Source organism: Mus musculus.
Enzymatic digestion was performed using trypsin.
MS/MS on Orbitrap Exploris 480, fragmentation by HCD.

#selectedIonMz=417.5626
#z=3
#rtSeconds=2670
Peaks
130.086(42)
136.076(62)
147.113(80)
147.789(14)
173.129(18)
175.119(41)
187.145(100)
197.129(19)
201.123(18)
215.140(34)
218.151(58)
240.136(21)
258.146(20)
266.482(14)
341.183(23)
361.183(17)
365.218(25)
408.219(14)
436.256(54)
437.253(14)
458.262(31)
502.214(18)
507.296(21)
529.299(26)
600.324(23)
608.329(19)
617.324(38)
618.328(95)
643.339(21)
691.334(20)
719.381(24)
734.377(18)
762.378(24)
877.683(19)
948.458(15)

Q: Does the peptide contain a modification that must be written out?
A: No.

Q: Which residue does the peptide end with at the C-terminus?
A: Lysine, K.

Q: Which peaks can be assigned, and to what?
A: {"147.113": "y(1) +K", "218.151": "y(2) +A", "365.218": "y(3) +F", "436.256": "y(4) +A", "507.296": "y(5) +A", "258.146": "b(2) +KE", "458.262": "b(4) +LS", "529.299": "b(5) +A", "643.339": "b(6) +N", "408.219": "b(8)²⁺ +TA", "130.086": "y(1)-NH3", "201.123": "y(2)-NH3", "240.136": "b(2)-H2O"}

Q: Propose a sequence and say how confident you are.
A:
1) KELSANTAAFAK - firm

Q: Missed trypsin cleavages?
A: 1, namely after K1.

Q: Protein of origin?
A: Sorting nexin-2 (Snx2, Q9CWK8), residues 335 to 346.

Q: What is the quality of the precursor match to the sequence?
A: m/z (calc) = 417.5628; error = -0.5 ppm.